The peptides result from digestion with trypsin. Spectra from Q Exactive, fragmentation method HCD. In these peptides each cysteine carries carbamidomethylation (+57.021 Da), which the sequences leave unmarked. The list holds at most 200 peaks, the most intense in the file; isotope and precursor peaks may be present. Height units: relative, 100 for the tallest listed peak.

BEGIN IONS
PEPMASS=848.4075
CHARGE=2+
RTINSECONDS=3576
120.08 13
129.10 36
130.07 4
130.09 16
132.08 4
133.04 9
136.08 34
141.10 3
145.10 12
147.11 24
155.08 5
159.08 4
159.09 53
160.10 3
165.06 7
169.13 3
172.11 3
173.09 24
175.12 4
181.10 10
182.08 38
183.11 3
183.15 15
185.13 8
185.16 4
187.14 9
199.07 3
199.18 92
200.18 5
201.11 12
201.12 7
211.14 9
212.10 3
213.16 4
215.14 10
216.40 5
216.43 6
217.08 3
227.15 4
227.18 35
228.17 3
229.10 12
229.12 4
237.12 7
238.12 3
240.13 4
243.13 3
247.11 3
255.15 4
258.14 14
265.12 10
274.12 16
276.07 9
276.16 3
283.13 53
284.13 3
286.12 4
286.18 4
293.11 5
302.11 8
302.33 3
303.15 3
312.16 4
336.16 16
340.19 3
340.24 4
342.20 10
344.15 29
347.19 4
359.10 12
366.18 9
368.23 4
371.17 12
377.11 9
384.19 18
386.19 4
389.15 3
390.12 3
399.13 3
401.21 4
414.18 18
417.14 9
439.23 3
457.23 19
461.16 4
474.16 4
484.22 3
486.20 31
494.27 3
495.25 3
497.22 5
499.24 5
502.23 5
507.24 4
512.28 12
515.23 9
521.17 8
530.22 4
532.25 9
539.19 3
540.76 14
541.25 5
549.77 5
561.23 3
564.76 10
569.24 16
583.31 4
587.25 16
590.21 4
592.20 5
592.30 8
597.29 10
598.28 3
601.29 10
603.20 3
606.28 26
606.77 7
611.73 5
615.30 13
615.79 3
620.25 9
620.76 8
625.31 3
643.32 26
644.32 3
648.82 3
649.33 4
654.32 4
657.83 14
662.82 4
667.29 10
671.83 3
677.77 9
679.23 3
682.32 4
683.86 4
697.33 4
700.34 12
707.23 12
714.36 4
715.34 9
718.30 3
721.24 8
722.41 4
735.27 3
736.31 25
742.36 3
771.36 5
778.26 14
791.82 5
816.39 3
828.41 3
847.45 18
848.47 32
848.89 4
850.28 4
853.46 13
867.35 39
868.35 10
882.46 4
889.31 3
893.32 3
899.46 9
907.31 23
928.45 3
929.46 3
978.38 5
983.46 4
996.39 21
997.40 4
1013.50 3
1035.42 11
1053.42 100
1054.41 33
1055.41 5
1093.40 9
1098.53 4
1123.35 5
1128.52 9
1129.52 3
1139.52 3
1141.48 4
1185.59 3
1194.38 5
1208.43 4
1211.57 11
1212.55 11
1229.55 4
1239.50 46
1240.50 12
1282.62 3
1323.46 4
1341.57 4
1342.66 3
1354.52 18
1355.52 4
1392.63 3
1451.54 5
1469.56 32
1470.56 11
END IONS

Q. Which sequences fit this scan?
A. MPGQTKPLCDTLATY
Estimated confidence: secure

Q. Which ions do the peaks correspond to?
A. 133.04: immonium C(cam) | 136.08: immonium Y | 182.08: y1 | 201.11: a2 | 229.10: b2 | 265.12: y2-H2O | 283.13: y2 | 284.13: y2 iso1 | 286.12: b3 | 286.18: internal-TLA | 336.16: y3-H2O | 359.10: internal-CDT-H2O | 371.17: internal-PLC | 377.11: internal-CDT | 384.19: internal-PGQT | 386.19: a4 | 389.15: internal-LCD | 414.18: b4 | 486.20: internal-PLCD | 497.22: b5-H2O | 507.24: b9(2+) | 512.28: internal-PGQTK | 515.23: b5 | 564.76: b10(2+) | 587.25: internal-PLCDT | 606.28: b11-H2O(2+) | 606.77: b11-NH3(2+) | 615.30: b11(2+) | 625.31: b6-H2O | 643.32: b6 | 644.32: b6 iso1 | 662.82: b12-H2O(2+) | 671.83: b12(2+) | 697.33: y12-NH3(2+) | 700.34: internal-PLCDTL | 853.46: b8 | 1013.50: b9 | 1128.52: b10 | 1129.52: b10 iso1 | 1211.57: b11-H2O | 1212.55: b11-NH3 | 1229.55: b11 | 1282.62: y11 | 1342.66: b12

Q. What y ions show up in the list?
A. y1, y2 and y11.

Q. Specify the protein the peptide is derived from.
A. Mucin-2 (Fcgbpl1, E9PVG8), residues 680 to 694.

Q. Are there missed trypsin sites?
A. None were missed.

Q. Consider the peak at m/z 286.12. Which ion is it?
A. Peak at m/z 286.12, assigned b3: the first 3 residues (MPG), charge 1+.